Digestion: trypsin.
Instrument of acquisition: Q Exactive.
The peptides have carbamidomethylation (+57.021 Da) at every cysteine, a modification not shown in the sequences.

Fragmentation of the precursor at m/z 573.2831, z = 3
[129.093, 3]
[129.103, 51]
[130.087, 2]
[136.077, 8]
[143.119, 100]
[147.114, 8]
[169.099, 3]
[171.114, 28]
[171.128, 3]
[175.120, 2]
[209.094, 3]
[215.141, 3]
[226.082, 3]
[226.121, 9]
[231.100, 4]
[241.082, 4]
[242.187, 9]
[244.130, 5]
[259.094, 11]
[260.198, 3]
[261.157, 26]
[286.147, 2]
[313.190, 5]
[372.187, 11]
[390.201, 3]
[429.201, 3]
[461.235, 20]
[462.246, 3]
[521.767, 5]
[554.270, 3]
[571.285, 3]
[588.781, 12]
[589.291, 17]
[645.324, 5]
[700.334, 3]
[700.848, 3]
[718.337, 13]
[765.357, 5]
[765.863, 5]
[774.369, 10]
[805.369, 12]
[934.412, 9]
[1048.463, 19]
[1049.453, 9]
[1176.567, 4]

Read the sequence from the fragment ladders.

Precursor m/z = 573.2831, charge = 3+, neutral mass = 1716.827 Da.

y ladder, read from the C-terminal end, beginning with water plus a proton (19.018):
y1 147.114: +128.096 = K
y2 261.157: +114.043 = N
y3 390.201: +129.044 = E
y4 461.235: +71.034 = A
y5 589.291: +128.056 = Q
y6 718.337: +129.046 = E
y7 805.369: +87.032 = S
y8 934.412: +129.043 = E
y9 1048.463: +114.051 = N
y10 1176.567: +128.104 = K
From the last y ion to the intact peptide (MH+): 541.27 = an unread stretch

The b-ion series, read from the N-terminus, with a start of 1.007 (one proton):
b2 171.114: +170.107 = a gap that may be A + V, or G + L/I (this step gives no order)
b4 429.201: +258.087 = possibly E + E

Between the cleavages of b 429.201 and y 1176.567, by the precursor mass: 113.07 = L/I

That gives [170.107][258.087]LKNESEQAENK; these steps do not settle the rest. L is written for L/I.

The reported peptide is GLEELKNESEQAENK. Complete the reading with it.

- GL: calculated 170.106, observed 170.107
- EE: calculated 258.085, observed 258.087
The peptide's calculated mass is 1716.817 Da.

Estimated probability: 99%
Fragment matches: 129.103 y1-H2O, 130.087 y1-NH3, 143.119 a2, 147.114 y1, 171.114 b2, 231.100 EE-CO internal, 241.082 EE-H2O internal, 242.187 LK internal, 244.130 y2-NH3, 259.094 EE internal, 261.157 y2, 286.147 y5-H2O²⁺, 372.187 y3-H2O, 390.201 y3, 429.201 b4, 461.235 y4, 571.285 y5-H2O, 588.781 y10²⁺, 589.291 y5, 645.324 y11²⁺, 700.334 y6-H2O, 700.848 y12-H2O²⁺, 718.337 y6, 765.357 y13-H2O²⁺, 765.863 y13-NH3²⁺, 774.369 y13²⁺, 805.369 y7, 934.412 y8, 1048.463 y9, 1176.567 y10